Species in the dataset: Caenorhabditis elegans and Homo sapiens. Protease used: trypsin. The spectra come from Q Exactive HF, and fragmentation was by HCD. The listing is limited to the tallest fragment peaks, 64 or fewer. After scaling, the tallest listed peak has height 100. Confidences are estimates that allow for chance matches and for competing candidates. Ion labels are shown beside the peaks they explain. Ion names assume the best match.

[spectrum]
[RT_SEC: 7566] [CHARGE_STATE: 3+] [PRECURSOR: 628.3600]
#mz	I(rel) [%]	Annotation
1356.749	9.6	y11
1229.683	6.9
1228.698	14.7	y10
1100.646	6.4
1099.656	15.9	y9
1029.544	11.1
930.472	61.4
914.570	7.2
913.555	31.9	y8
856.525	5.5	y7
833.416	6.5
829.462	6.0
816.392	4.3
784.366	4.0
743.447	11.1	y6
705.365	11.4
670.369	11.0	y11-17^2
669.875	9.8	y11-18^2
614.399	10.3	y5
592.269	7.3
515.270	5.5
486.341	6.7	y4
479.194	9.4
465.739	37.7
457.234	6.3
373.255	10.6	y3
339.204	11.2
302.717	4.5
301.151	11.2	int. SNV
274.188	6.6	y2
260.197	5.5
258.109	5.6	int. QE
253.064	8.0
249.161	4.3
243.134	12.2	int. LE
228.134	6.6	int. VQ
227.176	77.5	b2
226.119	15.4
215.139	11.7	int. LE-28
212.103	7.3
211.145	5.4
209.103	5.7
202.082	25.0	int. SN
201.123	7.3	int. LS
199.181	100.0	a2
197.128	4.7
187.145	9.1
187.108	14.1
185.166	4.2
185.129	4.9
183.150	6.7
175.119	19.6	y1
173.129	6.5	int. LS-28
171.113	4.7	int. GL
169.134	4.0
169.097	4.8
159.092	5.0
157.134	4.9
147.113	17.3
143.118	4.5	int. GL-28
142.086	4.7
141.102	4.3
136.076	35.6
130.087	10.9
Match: LLSNVQEK[Carboxymethyl]GLEQIVVR [moderate]
Measured neutral mass: 1882.058 Da